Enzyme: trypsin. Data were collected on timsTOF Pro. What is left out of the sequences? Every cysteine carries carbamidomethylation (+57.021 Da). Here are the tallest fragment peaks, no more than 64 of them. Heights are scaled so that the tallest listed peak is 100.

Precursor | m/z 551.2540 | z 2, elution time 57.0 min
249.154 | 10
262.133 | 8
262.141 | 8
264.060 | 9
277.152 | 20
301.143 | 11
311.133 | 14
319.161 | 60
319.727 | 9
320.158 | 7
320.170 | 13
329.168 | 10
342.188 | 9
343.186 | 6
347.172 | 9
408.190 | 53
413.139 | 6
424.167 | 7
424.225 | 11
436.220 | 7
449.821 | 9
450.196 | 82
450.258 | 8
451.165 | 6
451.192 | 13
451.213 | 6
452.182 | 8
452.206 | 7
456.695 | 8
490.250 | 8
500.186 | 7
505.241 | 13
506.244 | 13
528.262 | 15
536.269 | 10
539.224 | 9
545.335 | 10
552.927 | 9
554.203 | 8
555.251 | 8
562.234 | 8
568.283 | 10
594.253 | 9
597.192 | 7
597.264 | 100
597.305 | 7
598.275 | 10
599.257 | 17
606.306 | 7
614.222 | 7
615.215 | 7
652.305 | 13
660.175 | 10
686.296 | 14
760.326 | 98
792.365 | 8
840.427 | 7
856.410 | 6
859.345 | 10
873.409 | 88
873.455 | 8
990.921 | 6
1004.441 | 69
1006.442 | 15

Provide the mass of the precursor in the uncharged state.
Applying (m/z − 1.00728) × 2 yields 1100.493 Da.

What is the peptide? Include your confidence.
PMLYFMGDK [firm]

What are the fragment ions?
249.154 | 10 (?)
262.133 | 8 (?)
262.141 | 8 (y2)
264.060 | 9 (?)
277.152 | 20 (int(LY))
301.143 | 11 (y3-H2O)
311.133 | 14 (int(YF))
319.161 | 60 (y3)
319.727 | 9 (?)
320.158 | 7 (?)
320.170 | 13 (?)
329.168 | 10 (?)
342.188 | 9 (b3)
343.186 | 6 (?)
347.172 | 9 (?)
408.190 | 53 (int(MLY))
413.139 | 6 (?)
424.167 | 7 (?)
424.225 | 11 (?)
436.220 | 7 (?)
449.821 | 9 (?)
450.196 | 82 (y4)
450.258 | 8 (?)
451.165 | 6 (?)
451.192 | 13 (?)
451.213 | 6 (?)
452.182 | 8 (?)
452.206 | 7 (?)
456.695 | 8 (?)
490.250 | 8 (?)
500.186 | 7 (?)
505.241 | 13 (b4)
506.244 | 13 (?)
528.262 | 15 (?)
536.269 | 10 (?)
539.224 | 9 (?)
545.335 | 10 (?)
552.927 | 9 (?)
554.203 | 8 (?)
555.251 | 8 (?)
562.234 | 8 (?)
568.283 | 10 (?)
594.253 | 9 (?)
597.192 | 7 (?)
597.264 | 100 (y5)
597.305 | 7 (?)
598.275 | 10 (?)
599.257 | 17 (?)
606.306 | 7 (?)
614.222 | 7 (?)
615.215 | 7 (?)
652.305 | 13 (b5)
660.175 | 10 (?)
686.296 | 14 (?)
760.326 | 98 (y6)
792.365 | 8 (?)
840.427 | 7 (?)
856.410 | 6 (?)
859.345 | 10 (?)
873.409 | 88 (y7)
873.455 | 8 (?)
990.921 | 6 (?)
1004.441 | 69 (y8)
1006.442 | 15 (?)